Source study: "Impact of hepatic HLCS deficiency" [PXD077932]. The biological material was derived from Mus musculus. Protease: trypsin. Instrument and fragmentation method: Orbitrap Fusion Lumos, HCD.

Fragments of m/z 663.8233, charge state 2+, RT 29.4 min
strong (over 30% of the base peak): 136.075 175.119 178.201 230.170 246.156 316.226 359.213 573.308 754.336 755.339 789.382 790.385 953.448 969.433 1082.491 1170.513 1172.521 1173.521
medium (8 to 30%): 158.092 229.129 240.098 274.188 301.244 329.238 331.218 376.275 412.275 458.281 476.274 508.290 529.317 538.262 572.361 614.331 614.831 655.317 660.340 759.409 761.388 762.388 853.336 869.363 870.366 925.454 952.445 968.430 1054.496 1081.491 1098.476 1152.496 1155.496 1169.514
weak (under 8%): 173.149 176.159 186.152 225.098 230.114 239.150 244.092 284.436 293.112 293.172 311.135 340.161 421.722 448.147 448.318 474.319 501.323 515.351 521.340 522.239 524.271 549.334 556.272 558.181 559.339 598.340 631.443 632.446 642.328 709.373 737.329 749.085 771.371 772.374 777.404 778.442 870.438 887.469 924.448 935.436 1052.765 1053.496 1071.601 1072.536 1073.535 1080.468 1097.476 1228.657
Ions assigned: 136.075: imm. Y | 158.092: y1-NH3 | 175.119: y1 | 229.129: y2-NH3 | 230.170: whole tag | 246.156: y2 | 331.218: a1 | 359.213: b1 | 458.281: b2 | 538.262: y4 | 573.308: b3 | 642.328: b4-H2O | 660.340: b4 | 754.336: y6 | 761.388: a5 | 771.371: b5-H2O | 789.382: b5 | 869.363: y7 | 924.448: a6 | 952.445: b6 | 968.430: y8 | 1053.496: a7 | 1081.491: b7
Rank 1: (+229.16)-EVDSEYEAR
Est. probability: 0.99
Alternatives: nothing close
Error: +1.4 ppm
Intensity explained: 36%
Backbone bonds with an ion: 8 of 8
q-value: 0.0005
Protein match: ADP-ribosylation factor GTPase-activating protein 2 (Arfgap2, Q99K28)
Organism: Mus musculus
Measured neutral mass: 1325.632 Da
Order taken from the database: none